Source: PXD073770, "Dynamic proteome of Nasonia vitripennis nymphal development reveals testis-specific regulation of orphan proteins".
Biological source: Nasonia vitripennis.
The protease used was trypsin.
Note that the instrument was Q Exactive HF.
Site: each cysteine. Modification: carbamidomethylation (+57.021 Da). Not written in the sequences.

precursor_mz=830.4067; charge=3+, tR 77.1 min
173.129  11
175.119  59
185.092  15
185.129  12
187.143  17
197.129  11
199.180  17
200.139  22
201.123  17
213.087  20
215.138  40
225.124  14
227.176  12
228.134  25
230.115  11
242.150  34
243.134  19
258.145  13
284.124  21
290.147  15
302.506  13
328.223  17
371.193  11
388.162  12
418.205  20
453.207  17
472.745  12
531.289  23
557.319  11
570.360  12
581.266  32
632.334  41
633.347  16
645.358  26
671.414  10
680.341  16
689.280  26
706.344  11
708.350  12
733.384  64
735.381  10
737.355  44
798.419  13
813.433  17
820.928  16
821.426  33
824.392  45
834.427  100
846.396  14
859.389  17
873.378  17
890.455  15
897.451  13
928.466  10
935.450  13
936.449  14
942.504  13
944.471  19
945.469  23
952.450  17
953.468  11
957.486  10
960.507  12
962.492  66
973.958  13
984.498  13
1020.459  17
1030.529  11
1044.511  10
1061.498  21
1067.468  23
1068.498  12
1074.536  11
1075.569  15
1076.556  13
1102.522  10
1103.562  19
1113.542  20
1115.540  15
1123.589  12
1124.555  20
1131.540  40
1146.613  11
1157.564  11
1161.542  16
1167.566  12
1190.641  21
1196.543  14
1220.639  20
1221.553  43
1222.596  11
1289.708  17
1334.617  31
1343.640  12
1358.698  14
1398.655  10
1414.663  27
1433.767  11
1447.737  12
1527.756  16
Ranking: {"LQEFLEHSFPDALQTTTLQDR": "90%"}
Formula: C110H169N29O37
Theoretical neutral mass: 2488.2234 Da
Share of listed intensity explained: 37%
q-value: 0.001
Residues the ladder does not order: L1-Q2, F4-H7, P10-D11
Fragment assignments: y7+ 834.427, y8+ 962.492, y6+ 733.384, y1+ 175.119, y5+ 632.334, b9+ 1131.540, b2+ 242.150, b12+ 1414.663, y4+ 531.289, y8-NH3+ 945.469, int PDA 284.124, b9-H2O+ 1113.542, y19++ 1124.555, y3+ 418.205, y8-H2O+ 944.471, b13+ 1527.756, y19-H2O++ 1115.540, y2+ 290.147, y9+ 1075.569, b2-NH3+ 225.124, y12+ 1358.698, b8+ 984.498, b7+ 897.451, b11+ 1343.640, y8-H2O++ 472.745, y10+ 1146.613, b3+ 371.193